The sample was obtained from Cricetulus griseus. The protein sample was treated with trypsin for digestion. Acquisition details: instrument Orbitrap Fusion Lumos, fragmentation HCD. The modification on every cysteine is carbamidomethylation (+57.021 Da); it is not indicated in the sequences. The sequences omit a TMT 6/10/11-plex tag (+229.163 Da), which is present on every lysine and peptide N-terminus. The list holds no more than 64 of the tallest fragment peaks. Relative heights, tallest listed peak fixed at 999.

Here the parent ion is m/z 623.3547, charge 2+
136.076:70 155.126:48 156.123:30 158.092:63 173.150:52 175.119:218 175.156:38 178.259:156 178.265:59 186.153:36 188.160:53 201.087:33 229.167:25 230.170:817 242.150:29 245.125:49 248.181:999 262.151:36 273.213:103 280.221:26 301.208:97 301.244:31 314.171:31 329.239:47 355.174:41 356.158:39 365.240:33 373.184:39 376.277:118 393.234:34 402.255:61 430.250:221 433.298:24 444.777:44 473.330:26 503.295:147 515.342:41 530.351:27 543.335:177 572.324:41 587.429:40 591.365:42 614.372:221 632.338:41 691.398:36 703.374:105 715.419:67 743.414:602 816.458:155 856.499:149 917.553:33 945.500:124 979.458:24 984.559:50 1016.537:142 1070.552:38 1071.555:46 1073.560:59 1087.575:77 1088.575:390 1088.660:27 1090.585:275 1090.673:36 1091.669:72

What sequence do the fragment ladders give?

The precursor appears at m/z 623.3547 with charge 2+; its neutral mass is 1244.695 Da.

With water plus a proton (19.018) as the starting point, the y ladder from the C-terminus reads:
y1 175.119: +156.101 = R
y2 262.151: +87.032 = S
y4 503.295: +241.144 = possibly L/I + Q
y5 632.338: +129.043 = E
y6 703.374: +71.036 = A
y7 816.458: +113.084 = L/I
y8 945.500: +129.042 = E
Difference between MH+ and the last y ion: 300.20 = A with the terminal +229.16

The b series goes from the N-terminus, and its starting value is a proton (1.007):
b1 301.208: +300.201 = A with the terminal +229.16
b2 430.250: +129.042 = E
b3 543.335: +113.085 = L/I
b4 614.372: +71.037 = A
b5 743.414: +129.042 = E
b6 856.499: +113.085 = L/I
b7 984.559: +128.060 = Q
MH+ less water exceeds the last b ion by 243.13, corresponding to possibly R + S

The peptide matched here is AEIAEIQSR; its mass is calculated as 1244.693 Da. The masses do not tell L from I, so that choice is not read from the ladders.

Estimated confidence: 99%
Labelled peaks: 230.170 -> intact tag | 743.414 -> b5 | 614.372 -> b4 | 430.250 -> b2 | 175.119 -> y1 | 543.335 -> b3 | 816.458 -> y7 | 856.499 -> b6 | 503.295 -> y4 | 945.500 -> y8 | 703.374 -> y6 | 273.213 -> a1 | 301.208 -> b1 | 715.419 -> a5 | 158.092 -> y1-NH3 | 402.255 -> a2 | 984.559 -> b7 | 245.125 -> y2-NH3 | 515.342 -> a3 | 632.338 -> y5 | 373.184 -> y3-NH3 | 262.151 -> y2 | 314.171 -> int. EIA